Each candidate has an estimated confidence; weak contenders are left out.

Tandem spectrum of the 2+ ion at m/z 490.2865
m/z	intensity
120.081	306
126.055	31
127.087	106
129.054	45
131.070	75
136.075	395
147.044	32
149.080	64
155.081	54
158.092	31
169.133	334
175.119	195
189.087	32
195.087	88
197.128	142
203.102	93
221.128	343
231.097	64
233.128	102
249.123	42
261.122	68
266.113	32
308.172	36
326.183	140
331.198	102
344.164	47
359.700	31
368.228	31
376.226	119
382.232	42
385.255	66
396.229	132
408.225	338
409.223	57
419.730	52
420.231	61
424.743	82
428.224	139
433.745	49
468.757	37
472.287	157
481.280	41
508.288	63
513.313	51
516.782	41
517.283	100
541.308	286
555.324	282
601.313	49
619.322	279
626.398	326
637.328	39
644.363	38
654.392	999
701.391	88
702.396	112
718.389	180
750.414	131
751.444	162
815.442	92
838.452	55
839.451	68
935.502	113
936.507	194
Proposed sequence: RAAEILHGL (98%)
PTMs: none | Explained intensity: 27% | Backbone bonds with an ion: 5 of 8 | Measured neutral mass: 978.558 Da | Order not fixed by the main ion series: R1-E4
Peak annotations: 654.392: b6; 626.398: a6; 541.308: b5; 326.183: y3; 428.224: b4; 396.229: b7++; 424.743: b8++; 513.313: a5; 481.280: prec-H2O++; 308.172: y3-H2O

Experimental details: Source organism: Marchantia polymorpha. The proteins were cleaved with trypsin. Fragmentation by HCD; spectra measured on Orbitrap Exploris 480.